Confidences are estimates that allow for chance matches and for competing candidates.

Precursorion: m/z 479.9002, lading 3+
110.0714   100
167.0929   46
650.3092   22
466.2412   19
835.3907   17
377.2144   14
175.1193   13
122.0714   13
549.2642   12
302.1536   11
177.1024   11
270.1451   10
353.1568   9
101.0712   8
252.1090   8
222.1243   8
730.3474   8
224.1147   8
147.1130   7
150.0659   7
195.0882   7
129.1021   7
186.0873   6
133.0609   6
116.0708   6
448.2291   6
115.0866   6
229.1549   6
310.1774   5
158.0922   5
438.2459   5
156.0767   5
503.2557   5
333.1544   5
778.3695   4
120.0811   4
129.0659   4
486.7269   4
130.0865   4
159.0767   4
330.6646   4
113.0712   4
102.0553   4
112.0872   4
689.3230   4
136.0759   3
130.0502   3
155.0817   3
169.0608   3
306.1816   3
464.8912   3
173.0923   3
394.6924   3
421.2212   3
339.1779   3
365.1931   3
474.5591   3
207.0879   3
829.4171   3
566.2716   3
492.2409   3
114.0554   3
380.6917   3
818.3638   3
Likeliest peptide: [Carbamidomethyl]-HGTIHGQTGDTTR
Probability: 65%
Could also be: H[Carbamidomethyl]GTIHGQTGDTTR - 20%
The site of the modification is ambiguous.
Protein: Filaggrin-2 (FLG2, Q5D862)
Location: 1767-1779
Neutral mass: 1436.679 Da
Labelled peaks (best match): 175.1193 [y1] | 377.2144 [y3] | 492.2409 [y4] | 549.2642 [y5] | 650.3092 [y6] | 778.3695 [y7] | 835.3907 [y8] | 486.7269 [y9(2+)] | 195.0882 [b1] | 252.1090 [b2] | 353.1568 [b3] | 466.2412 [b4] | 302.1536 [b5(2+)] | 330.6646 [b6(2+)] | 394.6924 [b7(2+)] | 158.0922 [y1-NH3] | 818.3638 [y8-NH3] | 448.2291 [b4-H2O] | 167.0929 [a1] | 224.1147 [a2] | 438.2459 [a4] | 159.0767 [internal GT] | 186.0873 [internal GQ] | 101.0712 [immonium Q] | 110.0714 [immonium H] | 112.0872 [immonium R-NH3]

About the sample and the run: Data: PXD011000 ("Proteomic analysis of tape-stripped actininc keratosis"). This sample is of Homo sapiens origin. The sample: material: skin stratum corneum (tape strip); clinical group: normal skin. Proteins were subjected to digestion with trypsin. MS2 spectra: HCD, acquired on Q Exactive.